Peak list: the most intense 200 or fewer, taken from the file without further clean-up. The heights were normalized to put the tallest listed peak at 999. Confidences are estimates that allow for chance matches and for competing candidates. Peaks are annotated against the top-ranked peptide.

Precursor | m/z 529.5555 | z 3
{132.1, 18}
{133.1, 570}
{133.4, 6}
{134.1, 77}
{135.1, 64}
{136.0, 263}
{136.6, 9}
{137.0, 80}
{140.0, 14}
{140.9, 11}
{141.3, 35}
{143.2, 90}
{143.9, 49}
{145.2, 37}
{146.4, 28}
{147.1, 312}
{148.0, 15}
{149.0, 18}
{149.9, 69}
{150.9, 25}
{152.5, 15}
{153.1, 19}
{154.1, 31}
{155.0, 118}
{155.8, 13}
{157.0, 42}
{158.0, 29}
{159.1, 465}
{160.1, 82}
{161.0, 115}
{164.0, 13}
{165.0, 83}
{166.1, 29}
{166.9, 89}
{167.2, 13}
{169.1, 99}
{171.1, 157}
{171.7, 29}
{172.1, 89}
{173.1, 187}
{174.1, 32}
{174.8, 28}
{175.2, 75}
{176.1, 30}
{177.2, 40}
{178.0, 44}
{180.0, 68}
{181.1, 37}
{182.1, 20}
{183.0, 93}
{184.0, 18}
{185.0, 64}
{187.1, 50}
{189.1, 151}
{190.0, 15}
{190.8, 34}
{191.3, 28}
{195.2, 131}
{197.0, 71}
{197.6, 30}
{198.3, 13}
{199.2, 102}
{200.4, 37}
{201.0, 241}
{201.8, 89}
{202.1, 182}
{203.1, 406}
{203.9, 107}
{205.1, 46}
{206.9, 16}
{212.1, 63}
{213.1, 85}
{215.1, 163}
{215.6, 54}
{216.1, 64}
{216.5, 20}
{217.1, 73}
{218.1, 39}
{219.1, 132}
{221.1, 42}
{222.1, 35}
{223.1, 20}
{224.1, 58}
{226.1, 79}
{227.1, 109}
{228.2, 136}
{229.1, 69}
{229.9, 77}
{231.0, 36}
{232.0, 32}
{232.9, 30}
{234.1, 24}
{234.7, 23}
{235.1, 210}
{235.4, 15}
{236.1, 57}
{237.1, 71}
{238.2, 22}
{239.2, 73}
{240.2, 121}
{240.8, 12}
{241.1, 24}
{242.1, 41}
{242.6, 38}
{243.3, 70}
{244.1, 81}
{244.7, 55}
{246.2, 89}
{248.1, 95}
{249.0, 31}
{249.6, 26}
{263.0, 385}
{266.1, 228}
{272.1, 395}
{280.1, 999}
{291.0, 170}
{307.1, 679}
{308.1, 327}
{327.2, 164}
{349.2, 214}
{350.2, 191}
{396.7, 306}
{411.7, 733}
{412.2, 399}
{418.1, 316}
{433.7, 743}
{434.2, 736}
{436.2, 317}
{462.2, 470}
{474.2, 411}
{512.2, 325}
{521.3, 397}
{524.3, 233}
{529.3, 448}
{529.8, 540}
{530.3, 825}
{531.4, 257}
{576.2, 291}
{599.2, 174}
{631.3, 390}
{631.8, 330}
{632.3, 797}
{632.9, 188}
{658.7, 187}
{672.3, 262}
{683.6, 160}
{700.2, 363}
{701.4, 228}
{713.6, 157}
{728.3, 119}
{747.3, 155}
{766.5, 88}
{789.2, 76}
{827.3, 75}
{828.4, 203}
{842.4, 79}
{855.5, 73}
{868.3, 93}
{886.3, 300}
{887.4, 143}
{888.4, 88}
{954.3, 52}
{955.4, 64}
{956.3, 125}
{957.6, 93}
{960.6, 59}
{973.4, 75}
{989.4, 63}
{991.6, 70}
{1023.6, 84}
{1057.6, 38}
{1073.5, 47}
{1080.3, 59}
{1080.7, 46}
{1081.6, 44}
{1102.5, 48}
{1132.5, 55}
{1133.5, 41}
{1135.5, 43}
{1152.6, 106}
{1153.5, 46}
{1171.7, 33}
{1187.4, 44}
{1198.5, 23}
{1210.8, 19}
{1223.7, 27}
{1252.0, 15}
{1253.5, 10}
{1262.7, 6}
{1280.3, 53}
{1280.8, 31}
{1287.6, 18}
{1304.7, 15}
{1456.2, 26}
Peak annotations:
| m/z | ion |
|---|---|
| 280.1 | a2 |
| 307.1 | y2 |
| 133.1 | a1 |
| 159.1 | immonium W |
| 700.2 | y5 |
| 512.2 | y7^2 |
| 436.2 | y3 |
| 418.1 | b3-H2O or y3-H2O |
| 147.1 | y1 |
| 886.3 | y6 |
| 576.2 | y9^2 or b9^2 |
| 136.0 | immonium Y |
| 599.2 | y4 |
| 868.3 | y6-H2O |
Top candidate: C[Carbamidomethyl]FQAGHWTYEC[Carbamidomethyl]K
Reliability: secure
PTMs: carbamidomethylation on C1 and carbamidomethylation on C11 | Elemental formula: C70H95N19O20S2 | Theoretical neutral mass: 1585.6442 Da | Bonds covered: 7 of 11

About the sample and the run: Species: Arabidopsis thaliana. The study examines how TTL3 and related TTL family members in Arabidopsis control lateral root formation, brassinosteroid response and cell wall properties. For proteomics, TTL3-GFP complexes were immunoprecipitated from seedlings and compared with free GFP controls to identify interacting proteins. Proteolysis: trypsin. The experiment used Orbitrap Fusion as its mass spectrometer. Low-resolution MS/MS; allow 0.5 m/z on fragment masses.